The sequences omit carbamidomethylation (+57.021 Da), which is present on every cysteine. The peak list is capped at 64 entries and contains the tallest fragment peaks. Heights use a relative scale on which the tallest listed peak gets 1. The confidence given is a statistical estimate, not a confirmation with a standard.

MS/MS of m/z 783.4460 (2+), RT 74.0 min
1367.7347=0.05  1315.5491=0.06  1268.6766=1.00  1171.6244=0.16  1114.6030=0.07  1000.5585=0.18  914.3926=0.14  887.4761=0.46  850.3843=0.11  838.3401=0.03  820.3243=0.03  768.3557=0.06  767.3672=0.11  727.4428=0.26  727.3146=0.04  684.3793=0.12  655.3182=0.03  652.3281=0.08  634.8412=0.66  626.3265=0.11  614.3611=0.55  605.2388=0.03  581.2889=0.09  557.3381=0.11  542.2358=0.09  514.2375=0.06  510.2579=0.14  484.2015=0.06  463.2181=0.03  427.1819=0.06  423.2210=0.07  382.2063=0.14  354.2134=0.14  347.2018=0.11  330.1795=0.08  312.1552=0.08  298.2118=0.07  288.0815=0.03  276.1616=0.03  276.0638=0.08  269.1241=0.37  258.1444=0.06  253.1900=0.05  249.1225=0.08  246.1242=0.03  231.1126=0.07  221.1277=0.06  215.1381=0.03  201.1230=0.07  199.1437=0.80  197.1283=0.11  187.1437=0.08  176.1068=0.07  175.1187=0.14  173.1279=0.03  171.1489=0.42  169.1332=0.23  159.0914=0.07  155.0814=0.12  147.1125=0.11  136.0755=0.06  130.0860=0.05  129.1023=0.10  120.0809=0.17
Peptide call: VVVPGNLCIGPIATR
Conf.: 99%
Mods: only the fixed ones
Calculated mass: 1564.8759 Da
Mass error: +1.0 ppm
Intensity explained: 70%
Backbone bonds with an ion: 11 of 14
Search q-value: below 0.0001
Source protein: NAD-dependent epimerase/dehydratase domain-containing protein (PANT1444_LOCUS17555, A0A7S0NBW1)
Taxon: Phaeocystis antarctica
Order not shown by the fragments: P11-I12, A13-T14
Peak annotations:
mz,ion
155.0814,internal PG
169.1332,internal VP-CO
171.1489,a2
175.1187,y1
197.1283,internal VP
199.1437,b2
269.1241,internal PGN
298.2118,b3
330.1795,y3-NH3
347.2018,y3
382.2063,internal PGNL
542.2358,internal PGNLC
557.3381,y5
614.3611,y6
626.3265,y12-NH3++
634.8412,y12++
655.3182,internal PGNLCI
684.3793,y13++
727.4428,y7
887.4761,y8
1000.5585,y9
1114.6030,y10
1171.6244,y11
1268.6766,y12
1367.7347,y13
Apparently also in the isolation window: FTVDCSQPVDDGIM[Oxidation]DAASFEK/3 at m/z 783.34, with y1 147.1125, b2 249.1225, y3 423.2210, b4 463.2181, y4 510.2579, y5 581.2889, y6 652.3281, b7 838.3401, y8 914.3926

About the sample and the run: Sample origin: Phaeocystis antarctica. Protease for the digest: trypsin. Acquisition instrument: Q Exactive.